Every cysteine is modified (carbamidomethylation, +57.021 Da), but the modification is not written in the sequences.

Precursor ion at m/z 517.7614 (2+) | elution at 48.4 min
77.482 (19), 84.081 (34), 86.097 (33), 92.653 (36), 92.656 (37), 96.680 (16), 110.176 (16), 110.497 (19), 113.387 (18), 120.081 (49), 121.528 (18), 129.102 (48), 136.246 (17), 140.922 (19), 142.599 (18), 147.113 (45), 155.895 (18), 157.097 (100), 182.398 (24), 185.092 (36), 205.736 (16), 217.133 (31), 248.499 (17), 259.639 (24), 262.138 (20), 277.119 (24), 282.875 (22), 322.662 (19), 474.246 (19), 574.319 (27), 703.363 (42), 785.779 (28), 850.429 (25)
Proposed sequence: SPFEVNVDK - 99%
Modified residues: none | Molecular formula: C46H71N11O16 | Calculated monoisotopic mass: 1033.5080 Da | Error: +0.2 ppm | Organism: Sparus aurata | Observed mass: 1033.508 Da | Stretches of unproven order: V5-V7
Labelled peaks: 84.081: immonium K-NH3 | 120.081: immonium F | 129.102: y1-H2O | 147.113: y1 | 157.097: a2 | 185.092: b2 | 262.138: y2 | 474.246: y8^2 | 574.319: y5 | 703.363: y6 | 850.429: y7

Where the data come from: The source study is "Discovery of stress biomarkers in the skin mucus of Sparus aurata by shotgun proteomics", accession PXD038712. Material from Sparus aurata was analysed. Experimental condition: material: skin mucus; treatment: hypoxia. Digestion: trypsin. The instrument used was Q Exactive.